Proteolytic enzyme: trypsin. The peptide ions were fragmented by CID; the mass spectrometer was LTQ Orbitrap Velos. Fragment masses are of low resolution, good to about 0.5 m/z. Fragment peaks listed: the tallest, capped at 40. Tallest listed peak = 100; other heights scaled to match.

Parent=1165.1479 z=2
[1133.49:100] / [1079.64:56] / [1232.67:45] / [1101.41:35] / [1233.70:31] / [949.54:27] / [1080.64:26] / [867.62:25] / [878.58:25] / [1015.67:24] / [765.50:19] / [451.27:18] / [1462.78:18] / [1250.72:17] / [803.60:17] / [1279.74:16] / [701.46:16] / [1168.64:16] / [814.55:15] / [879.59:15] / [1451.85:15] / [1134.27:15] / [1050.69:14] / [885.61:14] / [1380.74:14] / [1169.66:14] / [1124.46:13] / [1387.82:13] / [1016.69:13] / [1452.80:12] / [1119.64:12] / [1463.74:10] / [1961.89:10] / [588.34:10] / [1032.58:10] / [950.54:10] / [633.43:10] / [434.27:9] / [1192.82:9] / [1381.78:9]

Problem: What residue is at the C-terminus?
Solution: The residue is lysine (K).

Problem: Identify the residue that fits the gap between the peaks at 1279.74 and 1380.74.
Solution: Subtraction gives 101.00, which matches the residue mass of threonine (T) (101.05).

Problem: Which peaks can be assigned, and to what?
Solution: 434.27 [b1]; 451.27 [y1]; 765.50 [b4]; 867.62 [y5]; 878.58 [b5]; 879.59 [b5 13C]; 949.54 [b6]; 950.54 [b6 13C]; 1032.58 [b7-H2O]; 1050.69 [b7]; 1079.64 [y7]; 1080.64 [y7 13C]; 1119.64 [b8-H2O]; 1192.82 [y8]; 1232.67 [b9-H2O]; 1233.70 [b9-H2O 13C]; 1250.72 [b9]; 1279.74 [y9]; 1380.74 [y10]; 1381.78 [y10 13C]; 1451.85 [y11]; 1452.80 [y11 13C]; 1462.78 [b11]; 1463.74 [b11 13C]

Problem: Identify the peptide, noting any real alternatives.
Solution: [+304.2054]-EM[+15.9949]ALLATSLPDGIM[+15.9949]VK[+304.2054] [99%]

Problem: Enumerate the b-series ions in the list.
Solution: b1, b4, b5, b6, b7, b9 and b11.